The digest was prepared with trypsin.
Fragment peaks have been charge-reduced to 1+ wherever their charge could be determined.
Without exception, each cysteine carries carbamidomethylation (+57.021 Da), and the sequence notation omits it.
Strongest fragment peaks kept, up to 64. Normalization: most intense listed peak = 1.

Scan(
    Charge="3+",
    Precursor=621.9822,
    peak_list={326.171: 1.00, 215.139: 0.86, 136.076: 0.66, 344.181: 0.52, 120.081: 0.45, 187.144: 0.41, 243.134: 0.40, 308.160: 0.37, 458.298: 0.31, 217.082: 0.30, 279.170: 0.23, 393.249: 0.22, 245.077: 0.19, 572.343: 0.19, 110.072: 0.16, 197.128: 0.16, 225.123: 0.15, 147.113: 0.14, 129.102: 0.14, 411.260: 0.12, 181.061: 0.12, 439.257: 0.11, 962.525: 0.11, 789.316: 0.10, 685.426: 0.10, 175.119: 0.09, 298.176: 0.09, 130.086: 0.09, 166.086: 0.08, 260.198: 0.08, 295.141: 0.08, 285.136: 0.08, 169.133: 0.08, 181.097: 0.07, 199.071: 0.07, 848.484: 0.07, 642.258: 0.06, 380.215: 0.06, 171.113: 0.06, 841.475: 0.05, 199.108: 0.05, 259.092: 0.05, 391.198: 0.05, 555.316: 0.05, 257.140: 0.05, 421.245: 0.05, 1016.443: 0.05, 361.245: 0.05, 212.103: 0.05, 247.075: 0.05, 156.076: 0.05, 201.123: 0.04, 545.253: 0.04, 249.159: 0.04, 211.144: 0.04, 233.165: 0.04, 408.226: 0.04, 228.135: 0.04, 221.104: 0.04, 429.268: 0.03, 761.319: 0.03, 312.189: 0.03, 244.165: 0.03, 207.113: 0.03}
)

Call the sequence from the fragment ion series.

The precursor ion (m/z 621.9822, charge 3+) has a neutral mass of 1862.925 Da.

y series, C-terminal end first, starting from the mass of water plus a proton (19.018):
y1 147.113: +128.095 = K
y2 260.198: +113.085 = L/I
y3 361.245: +101.047 = T
y4 458.298: +97.053 = P
y5 572.343: +114.045 = N
y6 685.426: +113.083 = L/I
y7 848.484: +163.058 = Y
y8 962.525: +114.041 = N
Last y ion to whole peptide (MH+): 901.41 = a gap, left open

b series | from N-terminus | start H+ (1.007):
b2 245.077: +244.070 = a gap (could be D + E, or M(+15.99) + P, in either order)
b? 642.258: +397.181 = a gap, left open
b? 789.316: +147.058 = F
b? 1016.443: +227.127 = a gap (could be A + R, or L/I + N, or Q + V, in either order)

The complement of y 962.525 lies 113.10 from b 789.316: L/I

Reading, N- to C-terminus: (244.070 Da)(397.181 Da)FLNYLNPTLK (unresolved stretches are given as masses). Leu and Ile weigh the same, so both are written L.

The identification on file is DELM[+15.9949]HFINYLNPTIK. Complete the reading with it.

- DE: calculated 244.070, observed 244.070
- LM[+15.9949]H: calculated 397.178, observed 397.181
Whole peptide: calculated 1862.924 Da, measured 1862.925.

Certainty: 0.99
Peak identities: 110.072 immonium H | 120.081 immonium F | 129.102 y1-18 | 130.086 y1-17 | 136.076 immonium Y | 147.113 y1 | 217.082 a2 | 245.077 b2 | 260.198 y2 | 312.189 internal-PTI | 361.245 y3 | 391.198 internal-INY | 458.298 y4 | 545.253 internal-LM[+15.9949]HF | 555.316 y5-17 | 572.343 y5 | 642.258 b5 | 685.426 y6 | 789.316 b6 | 848.484 y7 | 962.525 y8 | 1016.443 b8